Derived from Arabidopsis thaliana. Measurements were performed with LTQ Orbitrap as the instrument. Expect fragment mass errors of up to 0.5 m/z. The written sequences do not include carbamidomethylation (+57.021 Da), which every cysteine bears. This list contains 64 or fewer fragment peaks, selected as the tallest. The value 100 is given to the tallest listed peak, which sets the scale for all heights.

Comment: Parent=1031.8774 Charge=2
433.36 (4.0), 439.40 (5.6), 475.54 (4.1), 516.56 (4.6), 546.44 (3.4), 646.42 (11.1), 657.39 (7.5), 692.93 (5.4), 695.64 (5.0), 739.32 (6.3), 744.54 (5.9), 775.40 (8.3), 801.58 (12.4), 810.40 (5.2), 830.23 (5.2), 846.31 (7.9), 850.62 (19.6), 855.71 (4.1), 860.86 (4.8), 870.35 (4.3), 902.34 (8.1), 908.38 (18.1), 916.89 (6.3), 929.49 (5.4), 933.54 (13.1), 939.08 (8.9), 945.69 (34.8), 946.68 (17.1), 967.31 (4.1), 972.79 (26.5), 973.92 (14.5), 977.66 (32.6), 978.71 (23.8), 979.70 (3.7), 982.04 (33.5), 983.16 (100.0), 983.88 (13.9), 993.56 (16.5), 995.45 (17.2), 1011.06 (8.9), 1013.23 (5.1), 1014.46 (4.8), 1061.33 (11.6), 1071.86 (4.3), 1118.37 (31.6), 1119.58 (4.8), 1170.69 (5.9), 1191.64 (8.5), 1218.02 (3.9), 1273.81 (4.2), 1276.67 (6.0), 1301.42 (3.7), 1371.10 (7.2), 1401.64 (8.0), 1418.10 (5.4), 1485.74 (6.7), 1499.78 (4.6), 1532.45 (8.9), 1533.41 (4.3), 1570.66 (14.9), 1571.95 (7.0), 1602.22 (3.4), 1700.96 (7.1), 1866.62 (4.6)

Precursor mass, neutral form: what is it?
The m/z less the proton mass (1.00728), all multiplied by 2, is 2061.740 Da.

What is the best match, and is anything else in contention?
1) SKSEVDEAVS(ph)EEEAEDDD - 0.99

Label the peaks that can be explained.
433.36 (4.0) ?, 439.40 (5.6) ?, 475.54 (4.1) ?, 516.56 (4.6) ?, 546.44 (3.4) ?, 646.42 (11.1) b6, 657.39 (7.5) ?, 692.93 (5.4) ?, 695.64 (5.0) ?, 739.32 (6.3) ?, 744.54 (5.9) ?, 775.40 (8.3) b7, 801.58 (12.4) b15-H3PO4²⁺, 810.40 (5.2) ?, 830.23 (5.2) ?, 846.31 (7.9) b8, 850.62 (19.6) b15²⁺, 855.71 (4.1) ?, 860.86 (4.8) ?, 870.35 (4.3) ?, 902.34 (8.1) ?, 908.38 (18.1) ?, 916.89 (6.3) ?, 929.49 (5.4) ?, 933.54 (13.1) ?, 939.08 (8.9) ?, 945.69 (34.8) b9, 946.68 (17.1) b9+i, 967.31 (4.1) ?, 972.79 (26.5) ?, 973.92 (14.5) ?, 977.66 (32.6) ?, 978.71 (23.8) ?, 979.70 (3.7) ?, 982.04 (33.5) ?, 983.16 (100.0) parent-H3PO4²⁺, 983.88 (13.9) ?, 993.56 (16.5) ?, 995.45 (17.2) ?, 1011.06 (8.9) ?, 1013.23 (5.1) ?, 1014.46 (4.8) ?, 1061.33 (11.6) ?, 1071.86 (4.3) ?, 1118.37 (31.6) y9, 1119.58 (4.8) ?, 1170.69 (5.9) ?, 1191.64 (8.5) ?, 1218.02 (3.9) ?, 1273.81 (4.2) ?, 1276.67 (6.0) ?, 1301.42 (3.7) ?, 1371.10 (7.2) ?, 1401.64 (8.0) b13-H3PO4, 1418.10 (5.4) ?, 1485.74 (6.7) ?, 1499.78 (4.6) ?, 1532.45 (8.9) y13, 1533.41 (4.3) y13+i, 1570.66 (14.9) b14, 1571.95 (7.0) ?, 1602.22 (3.4) ?, 1700.96 (7.1) ?, 1866.62 (4.6) ?

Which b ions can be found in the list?
b6, b7, b8, b9, b14 and b15.

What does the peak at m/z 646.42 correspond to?
The identity of the m/z 646.42 peak is b6: the first 6 residues (SKSEVD), charge 1+.